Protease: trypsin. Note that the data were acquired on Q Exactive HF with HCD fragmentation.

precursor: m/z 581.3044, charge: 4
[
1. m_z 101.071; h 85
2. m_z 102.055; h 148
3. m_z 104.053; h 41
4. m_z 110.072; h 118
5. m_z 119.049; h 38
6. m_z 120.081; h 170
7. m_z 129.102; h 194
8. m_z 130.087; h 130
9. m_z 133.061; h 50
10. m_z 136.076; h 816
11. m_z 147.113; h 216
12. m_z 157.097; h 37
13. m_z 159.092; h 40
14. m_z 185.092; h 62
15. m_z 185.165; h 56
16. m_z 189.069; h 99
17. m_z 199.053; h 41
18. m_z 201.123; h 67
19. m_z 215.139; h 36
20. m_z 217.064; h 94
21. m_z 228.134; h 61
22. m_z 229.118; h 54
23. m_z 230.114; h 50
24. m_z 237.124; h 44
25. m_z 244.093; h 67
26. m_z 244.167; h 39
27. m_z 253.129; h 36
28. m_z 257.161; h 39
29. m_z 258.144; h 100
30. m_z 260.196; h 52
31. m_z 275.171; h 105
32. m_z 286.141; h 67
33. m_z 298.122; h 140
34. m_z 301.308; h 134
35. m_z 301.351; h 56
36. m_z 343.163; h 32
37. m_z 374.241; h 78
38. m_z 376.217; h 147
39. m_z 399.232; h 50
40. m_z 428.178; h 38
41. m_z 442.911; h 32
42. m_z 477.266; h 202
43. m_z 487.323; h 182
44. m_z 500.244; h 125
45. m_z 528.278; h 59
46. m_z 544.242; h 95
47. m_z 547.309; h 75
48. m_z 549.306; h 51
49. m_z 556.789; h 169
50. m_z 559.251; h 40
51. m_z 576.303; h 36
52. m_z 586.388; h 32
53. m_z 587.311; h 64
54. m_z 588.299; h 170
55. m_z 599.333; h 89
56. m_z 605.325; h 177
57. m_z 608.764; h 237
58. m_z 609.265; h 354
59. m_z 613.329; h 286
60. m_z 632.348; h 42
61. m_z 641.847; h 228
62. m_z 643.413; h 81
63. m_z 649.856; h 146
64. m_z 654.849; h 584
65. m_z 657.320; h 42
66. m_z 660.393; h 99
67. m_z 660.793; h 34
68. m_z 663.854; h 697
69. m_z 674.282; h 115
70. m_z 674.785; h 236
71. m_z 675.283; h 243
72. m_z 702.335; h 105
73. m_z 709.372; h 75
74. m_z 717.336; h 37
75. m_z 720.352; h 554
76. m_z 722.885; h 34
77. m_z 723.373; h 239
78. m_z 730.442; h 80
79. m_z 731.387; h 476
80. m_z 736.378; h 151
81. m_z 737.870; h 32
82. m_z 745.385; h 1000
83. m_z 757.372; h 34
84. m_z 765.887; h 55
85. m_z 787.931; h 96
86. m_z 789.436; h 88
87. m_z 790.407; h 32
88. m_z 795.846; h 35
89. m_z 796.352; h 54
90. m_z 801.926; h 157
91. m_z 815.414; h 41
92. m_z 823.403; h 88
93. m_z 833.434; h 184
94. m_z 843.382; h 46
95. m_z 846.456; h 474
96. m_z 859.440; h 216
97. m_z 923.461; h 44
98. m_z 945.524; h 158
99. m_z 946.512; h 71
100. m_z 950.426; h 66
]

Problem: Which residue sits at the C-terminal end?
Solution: That is lysine (K).

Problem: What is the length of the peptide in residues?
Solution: Its length is 19 residues.

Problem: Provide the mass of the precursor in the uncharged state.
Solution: The value is 2321.188 Da, the product of (m/z − 1.00728) and 4.

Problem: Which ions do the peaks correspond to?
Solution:
- immonium Q, 101.07
- immonium E, 102.06
- y1-H2O, 129.10
- y1-NH3, 130.09
- immonium Y, 136.08
- y1, 147.11
- int(LD-CO), 201.12
- int(IT), 215.14
- int(LD), 229.12
- int(QT), 230.11
- int(DQ), 244.09
- y2-H2O, 257.16
- y2-NH3, 258.14
- y2, 275.17
- y3, 376.22
- b3, 399.23
- y4, 477.27
- b8++, 500.24
- b4, 528.28
- b9++, 556.79
- y5-H2O, 587.31
- y5-NH3, 588.30
- y5, 605.33
- b10++, 613.33
- b11-H2O++, 654.85
- b5, 657.32
- b11++, 663.85
- y6-H2O, 702.34
- y6, 720.35
- b12-H2O++, 736.38
- b12++, 745.39
- b13++, 801.93
- y7, 833.43
- b7, 843.38
- b14++, 859.44
- b15++, 923.46

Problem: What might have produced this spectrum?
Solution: RLEEEADRLITYLDQTTQK
Probability: 0.99

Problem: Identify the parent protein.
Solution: Cullin-4B (Cul4b, A2A432), residues 477 to 495.

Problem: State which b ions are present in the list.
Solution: b3, b4, b5, b7, b8, b9, b10, b11, b12, b13, b14 and b15.

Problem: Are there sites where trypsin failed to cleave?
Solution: The missed-cleavage count is 2, with no cut after R1 and R8.